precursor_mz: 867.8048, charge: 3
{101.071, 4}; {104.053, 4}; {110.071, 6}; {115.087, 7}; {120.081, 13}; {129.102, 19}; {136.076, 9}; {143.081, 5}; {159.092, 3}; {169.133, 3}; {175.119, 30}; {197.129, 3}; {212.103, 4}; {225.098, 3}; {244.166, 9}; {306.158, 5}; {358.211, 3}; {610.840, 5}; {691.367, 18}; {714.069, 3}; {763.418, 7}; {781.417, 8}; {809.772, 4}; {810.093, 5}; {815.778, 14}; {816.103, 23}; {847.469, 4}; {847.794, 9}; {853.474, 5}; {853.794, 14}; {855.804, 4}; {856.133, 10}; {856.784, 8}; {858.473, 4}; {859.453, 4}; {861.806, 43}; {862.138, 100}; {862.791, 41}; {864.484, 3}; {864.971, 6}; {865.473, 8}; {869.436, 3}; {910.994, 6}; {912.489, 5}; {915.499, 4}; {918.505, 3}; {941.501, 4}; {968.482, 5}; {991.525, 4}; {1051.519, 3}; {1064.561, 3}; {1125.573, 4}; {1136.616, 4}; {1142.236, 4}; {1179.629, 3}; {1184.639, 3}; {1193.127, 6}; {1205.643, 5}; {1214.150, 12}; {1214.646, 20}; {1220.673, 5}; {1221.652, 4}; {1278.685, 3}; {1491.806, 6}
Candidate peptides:
1) IAEVRPDRLICDVLTEGVFGSRR (prob. 60%)
2) other (prob. 40%)
Neutral mass: 2600.393 Da
Peak annotations:
{101.071, 4} = unassigned; {104.053, 4} = unassigned; {110.071, 6} = unassigned; {115.087, 7} = unassigned; {120.081, 13} = imm(F); {129.102, 19} = unassigned; {136.076, 9} = unassigned; {143.081, 5} = unassigned; {159.092, 3} = unassigned; {169.133, 3} = unassigned; {175.119, 30} = y1; {197.129, 3} = unassigned; {212.103, 4} = unassigned; {225.098, 3} = unassigned; {244.166, 9} = unassigned; {306.158, 5} = unassigned; {358.211, 3} = unassigned; {610.840, 5} = y11++; {691.367, 18} = b12++; {714.069, 3} = unassigned; {763.418, 7} = y20+++; {781.417, 8} = b7; {809.772, 4} = unassigned; {810.093, 5} = unassigned; {815.778, 14} = unassigned; {816.103, 23} = unassigned; {847.469, 4} = unassigned; {847.794, 9} = unassigned; {853.474, 5} = unassigned; {853.794, 14} = unassigned; {855.804, 4} = unassigned; {856.133, 10} = unassigned; {856.784, 8} = unassigned; {858.473, 4} = unassigned; {859.453, 4} = unassigned; {861.806, 43} = precursor-H2O+++; {862.138, 100} = precursor-H2O+++ M+1; {862.791, 41} = unassigned; {864.484, 3} = unassigned; {864.971, 6} = unassigned; {865.473, 8} = unassigned; {869.436, 3} = unassigned; {910.994, 6} = y16++; {912.489, 5} = b16++; {915.499, 4} = unassigned; {918.505, 3} = unassigned; {941.501, 4} = unassigned; {968.482, 5} = unassigned; {991.525, 4} = unassigned; {1051.519, 3} = unassigned; {1064.561, 3} = unassigned; {1125.573, 4} = unassigned; {1136.616, 4} = unassigned; {1142.236, 4} = unassigned; {1179.629, 3} = unassigned; {1184.639, 3} = unassigned; {1193.127, 6} = unassigned; {1205.643, 5} = unassigned; {1214.150, 12} = b22++; {1214.646, 20} = b22++ M+1; {1220.673, 5} = y11; {1221.652, 4} = unassigned; {1278.685, 3} = unassigned; {1491.806, 6} = unassigned

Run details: Source species: Akkermansia muciniphila ATCC BAA-835. Conditions of this sample: strain: MucT (ATCC BAA-835); material: cells; medium: basal medium; treatment: vehicle control; time: 21 h. Proteins were cut into peptides with trypsin. Instrument used: Orbitrap Exploris 480. Fragmentation used: HCD.